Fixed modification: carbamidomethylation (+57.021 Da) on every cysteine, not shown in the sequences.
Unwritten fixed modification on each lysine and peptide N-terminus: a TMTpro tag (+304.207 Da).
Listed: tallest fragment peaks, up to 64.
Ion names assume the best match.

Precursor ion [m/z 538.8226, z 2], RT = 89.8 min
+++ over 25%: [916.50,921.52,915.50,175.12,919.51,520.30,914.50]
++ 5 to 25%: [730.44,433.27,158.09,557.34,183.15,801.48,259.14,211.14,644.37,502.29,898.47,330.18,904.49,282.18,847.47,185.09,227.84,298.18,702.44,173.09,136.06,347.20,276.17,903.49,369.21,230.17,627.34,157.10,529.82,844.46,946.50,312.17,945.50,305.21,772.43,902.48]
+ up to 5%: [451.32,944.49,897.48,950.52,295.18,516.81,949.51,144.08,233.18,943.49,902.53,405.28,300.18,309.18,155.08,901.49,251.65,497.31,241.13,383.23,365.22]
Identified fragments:
- 175.12: y1
- 276.17: y2
- 347.20: y3
- 557.34: y5
- 644.37: y6
- 433.27: b1
- 520.30: b2
- 730.44: b4
- 801.48: b5
- 902.53: b6
- 158.09: y1-NH3
- 259.14: y2-NH3
- 330.18: y3-NH3
- 627.34: y6-NH3
- 502.29: b2-H2O
- 405.28: a1
- 702.44: a4
- 529.82: p-H2O++
- 282.18: internal PLA
- 298.18: internal SPL
- 369.21: internal SPLA
- 383.23: internal PLAT
- 305.21: tag ion
Candidate: QSPLATR
Est. probability: 99%
Next best: n/a
PTMs: only the fixed ones | Chemical formula: C40[13C]7H82N12[15N]2O14 | Monoisotopic mass: 1075.6310 Da | Precursor error: -0.4 ppm | Cleavages seen: 5 of 6 | Protein: Peroxisomal membrane protein PEX14 (PEX14, O75381) | Position in protein: 43-49 | Organism: Homo sapiens | Precursor neutral mass: 1075.631 Da | Residues the ladder does not order: P3-L4

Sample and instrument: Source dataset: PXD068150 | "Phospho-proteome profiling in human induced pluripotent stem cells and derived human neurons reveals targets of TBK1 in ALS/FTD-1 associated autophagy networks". Sample: Homo sapiens. The sample: method: TMTpro 18-plex, Orbitrap HCD MS2. Cleavage enzyme: trypsin. Peptide fragmentation: HCD.